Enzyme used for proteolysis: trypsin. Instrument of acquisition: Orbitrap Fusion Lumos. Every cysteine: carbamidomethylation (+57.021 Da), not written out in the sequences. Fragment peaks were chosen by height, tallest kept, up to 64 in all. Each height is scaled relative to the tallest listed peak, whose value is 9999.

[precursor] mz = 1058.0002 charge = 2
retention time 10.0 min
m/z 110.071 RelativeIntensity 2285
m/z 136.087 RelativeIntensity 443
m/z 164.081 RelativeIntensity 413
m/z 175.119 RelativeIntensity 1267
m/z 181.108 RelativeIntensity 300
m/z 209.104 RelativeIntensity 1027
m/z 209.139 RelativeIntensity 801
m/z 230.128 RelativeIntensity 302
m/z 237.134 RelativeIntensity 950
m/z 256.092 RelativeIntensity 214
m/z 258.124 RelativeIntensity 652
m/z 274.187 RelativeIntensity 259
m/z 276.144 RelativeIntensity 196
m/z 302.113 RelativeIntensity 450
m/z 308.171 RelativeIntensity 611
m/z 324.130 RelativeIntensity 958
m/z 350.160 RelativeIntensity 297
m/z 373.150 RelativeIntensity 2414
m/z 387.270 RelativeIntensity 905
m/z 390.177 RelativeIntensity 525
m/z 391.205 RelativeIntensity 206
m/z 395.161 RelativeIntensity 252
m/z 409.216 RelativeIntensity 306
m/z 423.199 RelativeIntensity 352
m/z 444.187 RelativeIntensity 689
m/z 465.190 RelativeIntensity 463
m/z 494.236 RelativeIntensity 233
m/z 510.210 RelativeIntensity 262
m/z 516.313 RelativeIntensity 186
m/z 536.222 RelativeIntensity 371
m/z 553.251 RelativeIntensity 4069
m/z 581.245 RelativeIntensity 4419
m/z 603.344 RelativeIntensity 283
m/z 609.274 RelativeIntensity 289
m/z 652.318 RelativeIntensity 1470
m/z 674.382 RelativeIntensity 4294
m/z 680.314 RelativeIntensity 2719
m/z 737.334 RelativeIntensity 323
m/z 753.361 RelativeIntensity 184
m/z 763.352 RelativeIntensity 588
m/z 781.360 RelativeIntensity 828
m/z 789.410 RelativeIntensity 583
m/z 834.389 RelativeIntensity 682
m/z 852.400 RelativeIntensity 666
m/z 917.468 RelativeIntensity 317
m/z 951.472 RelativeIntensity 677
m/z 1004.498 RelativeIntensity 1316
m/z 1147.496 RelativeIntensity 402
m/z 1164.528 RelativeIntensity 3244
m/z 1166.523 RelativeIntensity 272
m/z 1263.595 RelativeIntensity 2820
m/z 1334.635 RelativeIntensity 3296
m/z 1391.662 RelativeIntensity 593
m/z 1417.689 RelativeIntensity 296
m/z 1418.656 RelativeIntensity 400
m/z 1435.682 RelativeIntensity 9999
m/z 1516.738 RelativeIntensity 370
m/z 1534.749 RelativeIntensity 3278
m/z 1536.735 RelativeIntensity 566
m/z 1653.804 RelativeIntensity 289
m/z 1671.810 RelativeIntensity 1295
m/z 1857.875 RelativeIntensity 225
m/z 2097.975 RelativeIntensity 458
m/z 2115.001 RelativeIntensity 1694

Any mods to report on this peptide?
No, none to report.

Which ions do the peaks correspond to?
175.119: y1+ +R; 274.187: y2+ +V; 387.270: y3+ +L; 516.313: y4+ +E; 603.344: y5+ +S; 674.382: y6+ +A; 789.410: y7+ +D; 917.468: y8+ +Q; 1004.498: y9+ +S; 1164.528: y10+ +C; 1263.595: y11+ +V; 1334.635: y12+ +A; 1435.682: y13+ +T; 1534.749: y14+ +V; 1671.810: y15+ +H; 1857.875: y17+ +DA; 258.124: b2+ +AW; 373.150: b3+ +D; 444.187: b4+ +A; 581.245: b5+ +H; 680.314: b6+ +V; 781.360: b7+ +T; 852.400: b8+ +A; 951.472: b9+ +V; 494.236: y9-NH3++; 1147.496: y10-NH3+; 1418.656: y13-NH3+; 1516.738: y14-H2O+; 1653.804: y15-H2O+; 763.352: b7-H2O+; 834.389: b8-H2O+; 230.128: a2+; 553.251: a5+; 652.318: a6+; 2115.001: precursor+; 181.108: AH-CO internal; 209.104: AH internal; 209.139: HV-CO internal; 237.134: HV internal; 302.113: WD internal; 308.171: AHV internal; 324.130: DAH internal; 409.216: AHVT internal; 423.199: DAHV internal; 510.210: WDAH internal; 110.071: H immonium

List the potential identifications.
AWDAHVTAVCSQDASELVR (confident, 99%)

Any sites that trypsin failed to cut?
None were missed.

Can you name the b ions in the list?
b2, b3, b4, b5, b6, b7, b8 and b9.